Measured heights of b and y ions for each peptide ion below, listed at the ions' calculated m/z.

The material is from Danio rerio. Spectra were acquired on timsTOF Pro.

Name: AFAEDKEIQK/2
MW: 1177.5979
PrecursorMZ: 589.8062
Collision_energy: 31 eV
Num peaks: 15
219.113 799 b2
275.171 400 y2
290.150 615 b3
388.255 922 y3
419.193 169 b4
517.298 476 y4
534.219 138 b5
645.393 815 y5
662.314 707 b6
760.420 292 y6
791.357 384 b7
889.463 953 y7
904.441 353 b8
960.500 999 y8
1032.500 353 b9

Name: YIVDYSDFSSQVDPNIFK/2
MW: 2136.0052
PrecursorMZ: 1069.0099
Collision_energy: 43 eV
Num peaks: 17
277.155 278 b2
294.181 999 y2
376.223 519 b3
491.250 607 b4
618.361 797 y5
654.313 152 b5
733.388 367 y6
741.345 139 b6
832.456 430 y7
856.372 341 b7
960.515 228 y8
1003.441 114 b8
1047.547 266 y9
1090.473 569 b9
1134.579 645 y10
1396.674 253 y12
1404.632 164 b12

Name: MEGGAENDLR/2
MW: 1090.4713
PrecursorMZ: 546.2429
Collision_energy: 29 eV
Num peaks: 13
261.090 529 b2
288.203 705 y2
318.112 999 b3
375.133 196 b4
403.230 88 y3
446.170 264 b5
517.273 431 y4
575.213 108 b6
646.315 911 y5
717.353 744 y6
774.374 401 y7
831.396 842 y8
960.438 548 y9

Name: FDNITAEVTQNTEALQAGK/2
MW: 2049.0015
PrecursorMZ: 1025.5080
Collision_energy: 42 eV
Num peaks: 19
204.134 559 y2
275.171 322 y3
377.146 956 b3
403.230 784 y4
490.230 999 b4
516.314 279 y5
587.351 473 y6
591.277 204 b5
662.314 548 b6
716.394 408 y7
791.357 193 b7
817.441 247 y8
890.425 301 b8
931.484 398 y9
991.473 236 b9
1059.543 118 y10
1160.591 97 y11
1259.659 107 y12
1388.702 97 y13

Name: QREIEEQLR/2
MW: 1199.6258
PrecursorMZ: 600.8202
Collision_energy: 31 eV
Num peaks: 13
285.167 330 b2
288.203 338 y2
414.210 72 b3
416.262 322 y3
527.294 89 b4
545.304 790 y4
656.336 660 b5
674.347 999 y5
785.379 653 b6
787.431 886 y6
913.437 242 b7
916.473 540 y7
1026.521 435 b8

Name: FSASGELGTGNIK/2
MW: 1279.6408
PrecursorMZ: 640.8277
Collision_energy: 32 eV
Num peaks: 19
235.108 528 b2
306.145 561 b3
374.240 618 y3
393.177 337 b4
431.261 629 y4
450.198 202 b5
532.309 561 y5
579.241 123 b6
589.330 999 y6
692.325 505 b7
702.414 999 y7
831.457 483 y8
850.394 112 b9
888.479 819 y9
907.416 123 b10
975.511 550 y10
1046.548 415 y11
1133.580 393 y12
1134.543 213 b12

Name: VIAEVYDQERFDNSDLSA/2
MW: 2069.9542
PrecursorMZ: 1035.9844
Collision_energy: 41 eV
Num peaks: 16
284.197 419 b3
405.198 193 y4
413.239 935 b4
492.230 516 y5
512.308 999 b5
606.273 483 y6
675.371 612 b6
721.300 338 y7
790.398 467 b7
868.368 596 y8
918.457 435 b8
1024.469 161 y9
1047.499 145 b9
1153.512 758 y10
1203.600 580 b10
1350.669 548 b11

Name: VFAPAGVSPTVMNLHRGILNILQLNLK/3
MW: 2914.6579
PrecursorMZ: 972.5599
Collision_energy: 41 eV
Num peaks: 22
247.144 413 b2
318.181 333 b3
374.240 546 y3
415.234 653 b4
486.271 373 b5
487.324 360 y4
543.293 466 b6
615.382 160 y5
642.361 626 b7
697.946 972 y12++
729.393 160 b8
766.475 733 y13++
945.559 546 y16++
981.043 506 b19++
995.093 293 y17++
1026.562 320 b11
1094.143 280 y19++
1137.659 999 y20++
1187.194 533 y21++
1251.223 573 y23++
1299.749 639 y24++
1335.268 253 y25++

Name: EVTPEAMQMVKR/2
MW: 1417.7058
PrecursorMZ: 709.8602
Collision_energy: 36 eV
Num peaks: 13
229.118 657 b2
303.214 657 y2
330.166 841 b3
402.282 802 y3
427.219 355 b4
533.323 145 y4
661.381 999 y5
792.422 762 y6
863.459 789 y7
992.502 460 y8
1089.554 552 y9
1116.506 342 b10
1190.602 513 y10

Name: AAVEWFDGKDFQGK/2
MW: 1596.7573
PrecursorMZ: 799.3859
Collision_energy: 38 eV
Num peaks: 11
242.150 826 b3
371.193 613 b4
479.261 759 y4
594.288 533 y5
704.340 999 b6
779.405 546 y7
876.389 346 b8
894.432 280 y8
1041.500 759 y9
1119.510 120 b10
1227.579 626 y10

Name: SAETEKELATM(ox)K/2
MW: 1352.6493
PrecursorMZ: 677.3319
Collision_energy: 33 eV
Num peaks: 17
288.119 556 b3
294.148 330 y2
389.167 350 b4
395.196 566 y3
466.233 546 y4
518.209 206 b5
579.317 93 y5
646.304 371 b6
708.360 258 y6
775.347 587 b7
836.455 196 y7
888.431 93 b8
959.468 494 b9
965.497 433 y8
1060.516 206 b10
1066.545 999 y9
1207.551 93 b11

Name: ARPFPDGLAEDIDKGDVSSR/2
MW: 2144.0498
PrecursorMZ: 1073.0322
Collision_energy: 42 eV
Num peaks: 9
448.251 859 y4
472.267 599 b4
620.300 819 y6
684.346 220 b6
741.368 420 b7
748.395 999 y7
863.422 280 y8
976.506 699 y9
1461.718 440 y14

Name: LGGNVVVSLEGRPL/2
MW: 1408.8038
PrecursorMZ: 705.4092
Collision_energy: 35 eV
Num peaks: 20
228.134 252 b3
229.155 328 y2
342.177 220 b4
385.256 59 y3
441.246 999 b5
442.277 430 y4
540.314 478 b6
571.320 172 y5
639.382 290 b7
684.404 193 y6
726.414 54 b8
771.436 510 y7
839.499 183 b9
870.504 258 y8
969.573 360 y9
1068.641 48 y10
1181.664 140 b12
1182.684 54 y11
1278.716 124 b13
1296.727 48 y13